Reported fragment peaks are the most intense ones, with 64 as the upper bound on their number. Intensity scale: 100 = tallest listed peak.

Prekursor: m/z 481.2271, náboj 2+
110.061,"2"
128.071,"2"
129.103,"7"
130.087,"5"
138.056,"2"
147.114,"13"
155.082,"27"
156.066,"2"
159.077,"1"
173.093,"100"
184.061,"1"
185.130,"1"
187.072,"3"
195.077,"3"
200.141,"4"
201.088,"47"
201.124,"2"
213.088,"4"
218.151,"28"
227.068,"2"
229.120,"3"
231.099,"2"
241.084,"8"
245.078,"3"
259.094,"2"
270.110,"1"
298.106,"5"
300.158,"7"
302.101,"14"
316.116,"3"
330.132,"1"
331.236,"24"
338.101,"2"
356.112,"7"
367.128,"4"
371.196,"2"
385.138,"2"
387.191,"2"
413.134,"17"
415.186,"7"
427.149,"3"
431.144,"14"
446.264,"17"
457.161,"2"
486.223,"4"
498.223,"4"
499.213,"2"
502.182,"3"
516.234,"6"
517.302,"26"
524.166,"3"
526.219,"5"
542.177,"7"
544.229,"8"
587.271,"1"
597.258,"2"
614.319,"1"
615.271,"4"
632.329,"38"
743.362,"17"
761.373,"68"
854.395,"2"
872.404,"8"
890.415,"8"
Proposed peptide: AEEDADLAK
Probability correct: 99%
Next best: n/a
PTMs: none; Formula: C39H64N10O18; Precursor mass error: -0.4 ppm; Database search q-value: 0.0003
Labelled peaks: y1-H2O 129.103 | y1-NH3 130.087 | y1 147.114 | internal DA-CO 159.077 | a2 173.093 | internal LA 185.130 | internal DA 187.072 | y2-H2O 200.141 | b2 201.088 | y2-NH3 201.124 | y2 218.151 | internal ED-H2O 227.068 | internal DL 229.120 | internal EE-CO 231.099 | internal EE-H2O 241.084 | internal ED 245.078 | internal EE 259.094 | internal EDA-H2O 298.106 | internal ADL 300.158 | internal DAD 302.101 | internal EDA 316.116 | b3 330.132 | y3 331.236 | internal ADLA 371.196 | internal DADL 415.186 | b4-H2O 427.149 | internal EDAD 431.144 | y4 446.264 | y5 517.302 | y6-H2O 614.319 | y6 632.329 | y7-H2O 743.362 | y7 761.373 | y8-H2O 872.404 | y8 890.415

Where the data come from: The material is from Drosophila melanogaster. Recorded for this sample: strain: Schneider 2 (S2) cells; material: cultured cells; medium: Sf-900II serum-free medium. Protease: trypsin.